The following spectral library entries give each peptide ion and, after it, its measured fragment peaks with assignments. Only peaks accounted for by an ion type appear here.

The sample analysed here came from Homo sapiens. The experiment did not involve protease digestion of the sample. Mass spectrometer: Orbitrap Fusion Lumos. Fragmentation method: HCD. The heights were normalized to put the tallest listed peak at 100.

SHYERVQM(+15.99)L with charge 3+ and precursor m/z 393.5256
• 450.72 — 100 b7^2
• 225.10 — 75 b2
• 110.07 — 58 imm(H)
• 136.08 — 47 imm(Y)
• 386.69 — 27 b6^2
• 197.10 — 23 a2
• 337.15 — 19 b5^2
• 132.10 — 17 y1
• 215.14 — 15 y2-64
• 372.19 — 15 precursor-64^3
• 388.16 — 13 b3
• 442.21 — 8 b7-17^2
How sure: 0.99

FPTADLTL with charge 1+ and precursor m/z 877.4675
• 385.17 — 100 PTAD internal
• 617.33 — 67 a6
• 532.24 — 61 b5
• 217.13 — 33 a2
• 245.13 — 30 b2
• 346.18 — 30 b3
• 498.26 — 27 PTADL internal
• 645.32 — 24 b6
• 270.14 — 22 PTA internal
• 252.13 — 21 PTA-18 internal
• 417.21 — 17 b4
• 399.20 — 17 b4-18
• 514.23 — 15 b5-18
• 288.12 — 15 TAD internal
• 859.45 — 14 precursor-18
• 300.16 — 13 ADL internal
• 120.08 — 12 imm(F)
• 401.20 — 12 TADL internal
• 728.37 — 11 b7-18
• 389.22 — 9 a4
• 233.15 — 9 y2
• 215.14 — 8 y2-18
• 730.40 — 8 y7
How sure: 0.99

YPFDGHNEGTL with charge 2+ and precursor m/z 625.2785
• 136.08 — 100 imm(Y)
• 989.43 — 45 y9
• 543.75 — 43 y10^2
• 233.13 — 39 a2
• 534.74 — 30 y10-18^2
• 1086.49 — 28 y10
• 132.10 — 26 y1
• 261.12 — 24 b2
• 842.37 — 23 y8
• 509.21 — 21 b9^2
• 233.15 — 21 y2
• 971.42 — 19 y9-18
• 217.13 — 18 PF-28 internal
• 550.73 — 15 b10-18^2
• 554.24 — 15 PFDGH internal
• 1017.41 — 13 b9
• 120.08 — 12 imm(F)
• 717.30 — 12 b6
• 416.17 — 11 b7^2
• 824.36 — 10 y8-18
• 668.28 — 10 PFDGHN internal
• 480.70 — 10 b8^2
• 360.16 — 9 PFD internal
• 245.13 — 9 PF internal
• 616.27 — 9 precursor-18^2
• 831.34 — 9 b7
• 727.34 — 9 y7
• 457.18 — 9 FDGH internal
• 960.39 — 8 b8
• 559.73 — 8 b10^2
• 215.14 — 7 y2-18
• 272.16 — 7 y3-18
• 1068.48 — 7 y10-18
• 1100.44 — 7 b10-18
• 244.09 — 7 NE internal
• 159.08 — 7 GT internal
• 1118.45 — 7 b10
• 616.77 — 6 precursor-17^2
• 523.22 — 6 b4
• 486.21 — 6 y9-18^2
• 110.07 — 5 imm(H)
• 709.33 — 5 y7-18
• 825.34 — 5 y8-17
• 438.17 — 5 GHNE internal
• 670.32 — 4 y6
• 424.16 — 4 DGHN internal
How sure: 0.99

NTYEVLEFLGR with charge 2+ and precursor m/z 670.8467
• 1125.59 — 100 y9
• 962.53 — 97 y8
• 734.42 — 83 y6
• 833.49 — 83 y7
• 136.08 — 53 imm(Y)
• 621.34 — 50 y5
• 216.10 — 38 b2
• 188.10 — 36 a2
• 120.08 — 34 imm(F)
• 492.29 — 31 y4
• 293.11 — 24 YE internal
• 508.21 — 15 b4
• 944.52 — 15 y8-18
• 379.16 — 14 b3
• 198.09 — 13 b2-18
How sure: 0.99